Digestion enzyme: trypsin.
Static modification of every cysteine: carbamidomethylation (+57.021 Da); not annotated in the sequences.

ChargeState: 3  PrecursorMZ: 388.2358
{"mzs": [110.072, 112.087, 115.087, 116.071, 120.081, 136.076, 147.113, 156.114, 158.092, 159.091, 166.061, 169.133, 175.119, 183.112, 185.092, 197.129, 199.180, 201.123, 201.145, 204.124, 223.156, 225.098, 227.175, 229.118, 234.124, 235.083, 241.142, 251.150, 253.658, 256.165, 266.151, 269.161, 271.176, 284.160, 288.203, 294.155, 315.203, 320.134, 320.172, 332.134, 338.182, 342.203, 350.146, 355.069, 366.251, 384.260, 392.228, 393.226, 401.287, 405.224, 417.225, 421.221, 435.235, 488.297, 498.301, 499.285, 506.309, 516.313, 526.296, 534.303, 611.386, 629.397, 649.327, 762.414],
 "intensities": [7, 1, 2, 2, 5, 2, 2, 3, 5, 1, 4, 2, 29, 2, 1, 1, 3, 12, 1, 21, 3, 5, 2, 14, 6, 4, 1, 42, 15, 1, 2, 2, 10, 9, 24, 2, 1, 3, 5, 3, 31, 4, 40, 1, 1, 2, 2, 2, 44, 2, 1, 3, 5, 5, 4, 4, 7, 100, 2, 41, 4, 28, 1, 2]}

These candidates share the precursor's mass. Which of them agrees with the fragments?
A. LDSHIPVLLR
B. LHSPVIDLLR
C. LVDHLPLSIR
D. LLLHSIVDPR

Answer: B, LHSPVIDLLR. In terms of matched b and y ions, the counts are 6 for A, 12 for B, 2 for C and 2 for D.

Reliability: 99%
Peak labels: {"immonium H": 110.072, "immonium R-17": 112.087, "y(1)-17": 158.092, "int. PV-28": 169.133, "y(1)": 175.119, "int. SP": 185.092, "int. PV": 197.129, "int. LL-28": 199.180, "int. ID-28": 201.123, "y(3)^2": 201.145, "a(2)": 223.156, "int. HS": 225.098, "int. LL": 227.175, "int. ID": 229.118, "b(2)": 251.150, "int. SPV-18": 266.151, "y(2)-17": 271.176, "int. SPV": 284.160, "y(2)": 288.203, "y(5)^2": 315.203, "b(3)-18": 320.172, "b(3)": 338.182, "int. IDL": 342.203, "y(3)-17": 384.260, "y(3)": 401.287, "b(4)-18": 417.225, "int. HSPV": 421.221, "b(4)": 435.235, "y(4)-18": 498.301, "y(4)-17": 499.285, "a(5)": 506.309, "y(4)": 516.313, "b(5)": 534.303, "y(5)-18": 611.386, "y(5)": 629.397, "b(7)": 762.414}